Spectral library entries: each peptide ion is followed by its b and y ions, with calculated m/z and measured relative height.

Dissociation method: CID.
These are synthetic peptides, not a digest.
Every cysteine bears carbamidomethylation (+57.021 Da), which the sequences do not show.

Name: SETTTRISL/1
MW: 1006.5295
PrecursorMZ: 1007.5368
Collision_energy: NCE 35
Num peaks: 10
419.177 1 b4
488.319 3 y4
520.225 2 b5
589.367 7 y5
676.326 39 b6
690.414 5 y6
789.410 8 b7
791.462 100 y7
876.442 16 b8
920.505 2 y8

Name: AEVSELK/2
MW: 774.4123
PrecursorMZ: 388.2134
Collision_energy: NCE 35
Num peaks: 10
147.113 2 y1
201.087 48 b2
260.197 8 y2
288.174 1 y5++
300.155 8 b3
476.271 25 y4
516.230 2 b5
575.340 100 y5
629.314 2 b6
704.383 2 y6

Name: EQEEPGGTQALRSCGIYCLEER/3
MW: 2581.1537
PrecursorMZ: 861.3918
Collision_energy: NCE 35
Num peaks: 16
516.194 1 b4
692.329 1 b13++
706.319 2 y5
721.829 7 y11++
772.344 1 b14++
778.371 3 y12++
813.890 4 y13++
869.382 5 y6
877.919 3 y14++
928.443 2 y15++
956.396 1 b9
985.465 4 y17++
1033.991 100 y18++
1039.488 2 y8
1098.512 7 y19++
1163.034 12 y20++

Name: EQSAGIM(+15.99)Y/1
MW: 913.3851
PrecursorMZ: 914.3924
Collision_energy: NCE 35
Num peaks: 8
329.117 52 y2
416.178 3 b4
442.201 17 y3
499.222 39 y4
570.259 66 y5
586.283 53 b6
657.291 100 y6
733.319 59 b7

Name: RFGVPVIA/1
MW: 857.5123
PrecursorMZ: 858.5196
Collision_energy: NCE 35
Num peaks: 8
304.177 17 b2
361.198 12 b3
399.260 22 y4
460.267 27 b4
557.319 7 b5
656.388 34 b6
702.419 5 y7
769.472 100 b7

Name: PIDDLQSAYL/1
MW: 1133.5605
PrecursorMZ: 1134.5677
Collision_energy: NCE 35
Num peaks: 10
326.171 5 b3
441.198 64 b4
453.234 1 y4
554.282 20 b5
581.293 31 y5
682.341 73 b6
694.377 25 y6
769.373 16 b7
840.410 79 b8
1003.473 100 b9

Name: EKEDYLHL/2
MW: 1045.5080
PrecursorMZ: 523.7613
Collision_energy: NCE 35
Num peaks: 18
251.611 6 b4++
258.145 5 b2
269.161 27 y2
330.671 2 y5++
333.142 1 b5++
382.245 18 y3
387.187 10 b3
389.685 1 b6++
395.193 2 y6++
458.214 100 b7++
459.240 69 y7++
502.214 22 b4
545.308 33 y4
660.335 27 y5
665.278 2 b5
778.362 7 b6
789.378 65 y6
915.421 7 b7